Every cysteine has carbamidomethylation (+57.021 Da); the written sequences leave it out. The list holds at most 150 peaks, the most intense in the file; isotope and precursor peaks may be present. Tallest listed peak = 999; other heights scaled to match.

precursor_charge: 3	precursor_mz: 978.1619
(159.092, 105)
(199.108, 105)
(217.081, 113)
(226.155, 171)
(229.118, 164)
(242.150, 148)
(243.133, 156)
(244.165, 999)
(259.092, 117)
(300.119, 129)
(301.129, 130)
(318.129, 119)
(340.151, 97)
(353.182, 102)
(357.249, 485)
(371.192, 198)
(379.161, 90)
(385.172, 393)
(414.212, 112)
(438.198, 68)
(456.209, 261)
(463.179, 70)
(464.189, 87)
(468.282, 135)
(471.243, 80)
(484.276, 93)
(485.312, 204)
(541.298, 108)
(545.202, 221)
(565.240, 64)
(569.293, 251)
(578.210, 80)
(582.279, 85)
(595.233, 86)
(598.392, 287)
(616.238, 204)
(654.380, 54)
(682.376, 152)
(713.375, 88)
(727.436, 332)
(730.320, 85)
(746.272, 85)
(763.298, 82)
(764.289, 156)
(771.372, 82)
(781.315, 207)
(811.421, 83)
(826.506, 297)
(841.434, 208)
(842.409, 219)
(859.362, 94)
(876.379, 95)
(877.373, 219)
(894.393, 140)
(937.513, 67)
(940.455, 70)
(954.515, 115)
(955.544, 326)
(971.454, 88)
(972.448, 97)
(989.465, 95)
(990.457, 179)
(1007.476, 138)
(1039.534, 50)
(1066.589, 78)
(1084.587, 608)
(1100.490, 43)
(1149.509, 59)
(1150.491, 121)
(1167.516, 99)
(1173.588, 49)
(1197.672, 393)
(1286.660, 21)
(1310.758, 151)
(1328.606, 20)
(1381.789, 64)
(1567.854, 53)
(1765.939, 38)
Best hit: TDTYNWLLCPTGEALIEEVELQLPK, probability 99%
Calculated monoisotopic mass: 2931.4576 Da
Precursor mass error: +2.1 ppm
Matched intensity: 79%
Bond coverage: 19 of 24
Order not fixed by the main ion series: T1-D2, Y4-N5, P10-T11, G12-E13, P24-K25
Identified fragments:
159.092: immonium W
199.108: internal PT
217.081: b2
226.155: y2-H2O
229.118: internal EV
242.150: internal LQ
243.133: internal IE
244.165: y2
259.092: internal EE
300.119: b3-H2O
301.129: internal NW
318.129: b3
353.182: internal ELQ-H2O
357.249: y3
371.192: internal ELQ
379.161: internal TYN
385.172: internal PTGE
414.212: internal NWL
456.209: internal PTGEA
463.179: b4-H2O
464.189: internal YNW
468.282: y4-NH3
471.243: internal IEEV
484.276: internal ELQL
485.312: y4
565.240: internal TYNW
569.293: internal PTGEAL
578.210: b5-NH3
595.233: b5
598.392: y5
727.436: y6
763.298: b6-H2O
764.289: b6-NH3
781.315: b6
826.506: y7
876.379: b7-H2O
877.373: b7-NH3
894.393: b7
955.544: y8
989.465: b8-H2O
990.457: b8-NH3
1007.476: b8
1066.589: y9-H2O
1084.587: y9
1149.509: b9-H2O
1150.491: b9-NH3
1167.516: b9
1197.672: y10
1310.758: y11
1381.789: y12
1567.854: y14
1765.939: y16

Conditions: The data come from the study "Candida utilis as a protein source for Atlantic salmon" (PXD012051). The sample was prepared from Salmo salar. Sample conditions: material: blood plasma. Digestion: trypsin. The mass spectrometer used for acquisition was Q Exactive.